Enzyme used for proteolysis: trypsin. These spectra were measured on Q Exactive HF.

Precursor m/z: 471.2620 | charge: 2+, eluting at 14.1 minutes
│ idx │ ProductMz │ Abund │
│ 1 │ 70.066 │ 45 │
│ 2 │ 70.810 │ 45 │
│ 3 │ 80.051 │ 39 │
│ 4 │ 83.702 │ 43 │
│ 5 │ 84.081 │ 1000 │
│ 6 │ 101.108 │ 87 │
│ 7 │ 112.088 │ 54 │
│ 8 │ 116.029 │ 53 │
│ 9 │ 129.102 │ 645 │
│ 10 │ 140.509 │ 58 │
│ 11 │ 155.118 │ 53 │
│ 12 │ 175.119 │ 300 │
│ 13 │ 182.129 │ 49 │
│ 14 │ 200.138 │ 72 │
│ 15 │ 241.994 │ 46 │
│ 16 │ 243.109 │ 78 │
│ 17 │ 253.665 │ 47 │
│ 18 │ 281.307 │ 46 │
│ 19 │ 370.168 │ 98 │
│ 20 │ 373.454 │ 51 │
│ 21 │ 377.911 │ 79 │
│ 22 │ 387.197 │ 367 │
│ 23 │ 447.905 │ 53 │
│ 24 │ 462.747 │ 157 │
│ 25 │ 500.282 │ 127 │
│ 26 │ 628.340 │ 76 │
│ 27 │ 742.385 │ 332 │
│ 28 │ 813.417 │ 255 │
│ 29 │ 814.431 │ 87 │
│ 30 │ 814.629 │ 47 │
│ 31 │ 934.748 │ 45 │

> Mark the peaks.
y1 175.119, y3 387.197, y4 500.282, y5 628.340, y6 742.385, y7 813.417, b2 200.138, y3-NH3 370.168, b2-H2O 182.129, a1 101.108, prec-NH3^2 462.747, internal NQ 243.109, immonium P 70.066, immonium K-NH3 84.081, immonium R-NH3 112.088

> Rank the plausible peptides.
KANQLPDR [confident]

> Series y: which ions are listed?
y1, y3, y4, y5, y6 and y7.

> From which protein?
Oligopeptidase F (BATR1942_03410, A0ABM5LV82), residues 67 to 74.